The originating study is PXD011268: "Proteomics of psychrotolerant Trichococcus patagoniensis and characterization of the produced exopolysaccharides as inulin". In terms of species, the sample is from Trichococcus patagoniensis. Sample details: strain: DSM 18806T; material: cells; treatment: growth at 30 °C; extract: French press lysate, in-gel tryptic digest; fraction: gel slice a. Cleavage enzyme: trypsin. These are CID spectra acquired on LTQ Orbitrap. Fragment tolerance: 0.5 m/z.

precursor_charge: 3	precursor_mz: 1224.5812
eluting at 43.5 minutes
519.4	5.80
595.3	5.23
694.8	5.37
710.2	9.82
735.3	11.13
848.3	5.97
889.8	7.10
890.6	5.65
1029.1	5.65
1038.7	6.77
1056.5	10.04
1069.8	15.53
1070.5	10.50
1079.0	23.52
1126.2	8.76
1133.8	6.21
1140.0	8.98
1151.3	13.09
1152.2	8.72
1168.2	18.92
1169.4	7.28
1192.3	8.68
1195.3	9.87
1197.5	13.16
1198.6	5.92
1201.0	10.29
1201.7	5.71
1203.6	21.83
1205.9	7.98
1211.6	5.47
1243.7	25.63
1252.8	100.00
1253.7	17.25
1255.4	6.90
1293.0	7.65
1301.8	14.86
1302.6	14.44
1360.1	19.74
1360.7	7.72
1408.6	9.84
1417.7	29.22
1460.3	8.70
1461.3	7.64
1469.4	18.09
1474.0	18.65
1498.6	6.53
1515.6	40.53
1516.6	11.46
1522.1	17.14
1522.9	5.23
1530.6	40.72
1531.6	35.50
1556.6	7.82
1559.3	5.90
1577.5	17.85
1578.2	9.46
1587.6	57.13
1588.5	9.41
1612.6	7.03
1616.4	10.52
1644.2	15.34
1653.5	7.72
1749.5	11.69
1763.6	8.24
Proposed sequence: AGSGLLLNLDDVPQRETEM(ox)TPYEM(ox)MLSESQER
Chance of being right: 45%
Lower-ranked matches: AGSGLLLNLDDVPQRETEM(ox)TPYEMM(ox)LSESQER - 40%
Same sequence; the site is what is uncertain.
Protein's organism: Trichococcus patagoniensis | Precursor neutral mass: 3670.722 Da
Assignments under the best match: y4 519.4, y6 735.3, y7 848.3, b20-NH3(2+) or b20-H2O(2+) 1070.5, b20(2+) 1079.0, y18(2+) 1140.0, y20-H2O(2+) 1243.7, y20(2+) 1252.8, y10 1255.4, y21-H2O(2+) 1293.0, b26-H2O(2+) 1460.3, b26(2+) 1469.4, y24(2+) 1474.0, y12-NH3 1498.6, y12 1515.6, y12 iso1 1516.6, y25(2+) 1530.6, b28(2+) 1577.5, y26-H2O(2+) 1578.2, y26(2+) 1587.6, y27(2+) 1644.2, b31(2+) 1749.5, y14 1763.6